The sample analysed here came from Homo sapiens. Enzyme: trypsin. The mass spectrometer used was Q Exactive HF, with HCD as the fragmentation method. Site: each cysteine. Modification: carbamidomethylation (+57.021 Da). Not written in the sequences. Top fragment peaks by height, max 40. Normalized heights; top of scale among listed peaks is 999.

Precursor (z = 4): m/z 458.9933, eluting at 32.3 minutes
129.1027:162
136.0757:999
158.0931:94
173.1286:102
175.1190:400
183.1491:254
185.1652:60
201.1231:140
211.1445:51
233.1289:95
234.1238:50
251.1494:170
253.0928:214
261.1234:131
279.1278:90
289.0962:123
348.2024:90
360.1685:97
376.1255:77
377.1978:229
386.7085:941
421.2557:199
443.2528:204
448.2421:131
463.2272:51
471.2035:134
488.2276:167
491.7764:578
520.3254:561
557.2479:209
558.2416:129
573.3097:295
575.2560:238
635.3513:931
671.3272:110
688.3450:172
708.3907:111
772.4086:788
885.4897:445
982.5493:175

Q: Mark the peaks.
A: 175.1190: y1, 421.2557: y3, 520.3254: y4, 635.3513: y5, 772.4086: y6, 386.7085: y6(2+), 885.4897: y7, 443.2528: y7(2+), 982.5493: y8, 491.7764: y8(2+), 573.3097: y9(2+), 360.1685: b3, 488.2276: b4, 575.2560: b5, 688.3450: b6, 158.0931: y1-NH3, 471.2035: b4-NH3, 557.2479: b5-H2O, 279.1278: b5-H2O(2+), 173.1286: SI-CO internal, 183.1491: PL-CO internal, 201.1231: SI internal, 211.1445: PL internal, 233.1289: YP-CO internal, 251.1494: LH internal, 253.0928: HD internal, 261.1234: YP internal, 289.0962: CQ internal, 348.2024: PLH internal, 376.1255: CQS internal, 463.2272: PLHD internal, 136.0757: Imm-Y

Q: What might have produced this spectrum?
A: KACQSIYPLHDVFVR
How sure: 0.99

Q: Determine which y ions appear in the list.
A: y1, y3, y4, y5, y6, y7, y8 and y9.